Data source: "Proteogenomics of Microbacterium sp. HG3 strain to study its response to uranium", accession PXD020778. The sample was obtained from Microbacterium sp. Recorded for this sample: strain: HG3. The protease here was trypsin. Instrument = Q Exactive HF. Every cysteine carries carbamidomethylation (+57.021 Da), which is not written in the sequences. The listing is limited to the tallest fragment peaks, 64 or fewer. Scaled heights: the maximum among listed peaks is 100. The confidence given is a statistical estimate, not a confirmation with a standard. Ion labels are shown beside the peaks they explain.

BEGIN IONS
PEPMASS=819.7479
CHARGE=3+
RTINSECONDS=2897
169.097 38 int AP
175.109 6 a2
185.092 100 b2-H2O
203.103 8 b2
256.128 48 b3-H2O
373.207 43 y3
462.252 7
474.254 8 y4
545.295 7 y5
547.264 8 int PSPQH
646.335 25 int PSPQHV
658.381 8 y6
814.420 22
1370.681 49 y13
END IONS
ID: TTAPAPSPQHVPDSVENAIATPEK (prob. 90%)
Chemical formula: C106H169N29O38; Monoisotopic mass: 2456.2183 Da; Share of listed intensity explained: 92%; Backbone bonds with an ion: 6 of 23; Protein match: Phosphoribosylformylglycinamidine synthase subunit PurL (purL, A0AAJ5VBL7); Protein positions: 2-25; Precursor neutral mass: 2456.222 Da; Residues whose order the peaks leave open: A3-V11, P12-A18, P22-K24